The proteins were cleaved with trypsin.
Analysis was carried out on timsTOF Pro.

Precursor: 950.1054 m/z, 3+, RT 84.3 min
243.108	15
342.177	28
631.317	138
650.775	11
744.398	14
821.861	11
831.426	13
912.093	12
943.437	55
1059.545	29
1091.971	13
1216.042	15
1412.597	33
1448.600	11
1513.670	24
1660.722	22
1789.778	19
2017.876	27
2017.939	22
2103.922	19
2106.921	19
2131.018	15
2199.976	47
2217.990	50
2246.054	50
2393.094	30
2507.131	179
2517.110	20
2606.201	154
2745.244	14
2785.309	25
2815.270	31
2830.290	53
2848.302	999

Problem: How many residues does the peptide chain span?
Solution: It has 24 residues.

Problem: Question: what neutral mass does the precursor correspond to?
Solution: 2847.294 Da = 3 × (m/z − 1.00728).

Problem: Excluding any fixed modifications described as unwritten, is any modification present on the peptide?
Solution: Reportable modification: yes; oxidation on M5.

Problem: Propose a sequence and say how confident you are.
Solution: {"NQVNM[Oxidation]DIDDTHLTFEIDSIPDFPR": "confident"}

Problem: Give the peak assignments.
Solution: b_2 (243.108), b_3 (342.177), y_5 (631.317), y_6 (744.398), b_14-H2O^2 (821.861), y_7 (831.426), y_23^3 (912.093), y_9 (1059.545), b_12 (1412.597), b_14 (1660.722), b_15 (1789.778), b_17 (2017.876), y_17 (2017.939), y_18 (2131.018), b_19-H2O (2199.976), b_19 (2217.990), y_19 (2246.054), y_20 (2393.094), y_21 (2507.131), y_22 (2606.201), parent (2848.302)